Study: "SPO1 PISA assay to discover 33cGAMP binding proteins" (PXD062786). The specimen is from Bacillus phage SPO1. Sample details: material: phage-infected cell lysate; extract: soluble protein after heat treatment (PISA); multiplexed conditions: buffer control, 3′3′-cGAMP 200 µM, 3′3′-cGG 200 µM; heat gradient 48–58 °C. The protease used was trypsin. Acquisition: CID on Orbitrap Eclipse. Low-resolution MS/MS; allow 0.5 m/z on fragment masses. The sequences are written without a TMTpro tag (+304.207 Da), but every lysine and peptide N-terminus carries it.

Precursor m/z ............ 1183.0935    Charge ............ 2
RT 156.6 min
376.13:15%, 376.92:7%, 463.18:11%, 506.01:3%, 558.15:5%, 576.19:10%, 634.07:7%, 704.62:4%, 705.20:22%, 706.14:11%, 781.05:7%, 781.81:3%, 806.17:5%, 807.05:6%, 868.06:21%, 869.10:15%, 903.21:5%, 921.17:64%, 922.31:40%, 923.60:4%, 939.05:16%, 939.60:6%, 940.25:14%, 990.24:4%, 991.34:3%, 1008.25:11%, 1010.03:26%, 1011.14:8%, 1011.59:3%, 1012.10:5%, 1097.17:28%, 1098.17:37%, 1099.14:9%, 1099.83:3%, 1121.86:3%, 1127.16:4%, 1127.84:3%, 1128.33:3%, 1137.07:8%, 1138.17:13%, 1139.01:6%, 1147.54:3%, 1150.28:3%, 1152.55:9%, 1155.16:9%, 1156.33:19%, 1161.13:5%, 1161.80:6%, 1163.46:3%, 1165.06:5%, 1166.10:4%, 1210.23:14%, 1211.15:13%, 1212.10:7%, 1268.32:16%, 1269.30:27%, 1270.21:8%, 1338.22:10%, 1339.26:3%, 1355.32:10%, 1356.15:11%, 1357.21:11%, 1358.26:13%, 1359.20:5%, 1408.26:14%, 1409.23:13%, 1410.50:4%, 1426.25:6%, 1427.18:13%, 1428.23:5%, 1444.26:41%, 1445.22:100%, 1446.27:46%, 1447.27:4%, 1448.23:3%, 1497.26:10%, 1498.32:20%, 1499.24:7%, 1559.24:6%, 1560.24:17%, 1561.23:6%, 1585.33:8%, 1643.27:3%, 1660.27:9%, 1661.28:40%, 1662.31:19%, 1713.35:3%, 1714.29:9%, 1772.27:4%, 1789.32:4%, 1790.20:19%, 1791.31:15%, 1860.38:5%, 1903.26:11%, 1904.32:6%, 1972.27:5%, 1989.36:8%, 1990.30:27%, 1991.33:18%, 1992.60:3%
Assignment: ASLETDSFLSAASFQETTR
Est. probability: 99%
Also possible: none found
Formula: C96[13C]7H162N24[15N]2O37
Calculated monoisotopic mass: 2364.1770 Da
Precursor mass error: -1.9 ppm
Backbone bonds with an ion: 15 of 18
Observed mass: 2364.172 Da
Fragment matches: y(4) = 506.01; y(5) +Q = 634.07; y(6) +F = 781.05; y(7) +S = 868.06; y(8) +A = 939.05; y(9) +A = 1010.03; y(10) +S = 1097.17; y(11) +L = 1210.23; y(13) +SF = 1444.26; b(1) +A = 376.13; b(2) +S = 463.18; b(3) +L = 576.19; b(4) +E = 705.20; b(5) +T = 806.17; b(6) +D = 921.17; b(7) +S = 1008.25; b(8) +F = 1155.16; b(9) +L = 1268.32; b(10) +S = 1355.32; b(3)-H2O = 558.15; b(6)-H2O = 903.21; b(7)-H2O = 990.24; b(11)-H2O = 1408.26; a(8) = 1127.16; b(4) isotope = 706.14; y(7) isotope = 869.10; b(6) isotope = 922.31; b(7)-H2O isotope = 991.34; y(9) isotope = 1011.14; b(11)-H2O isotope = 1409.23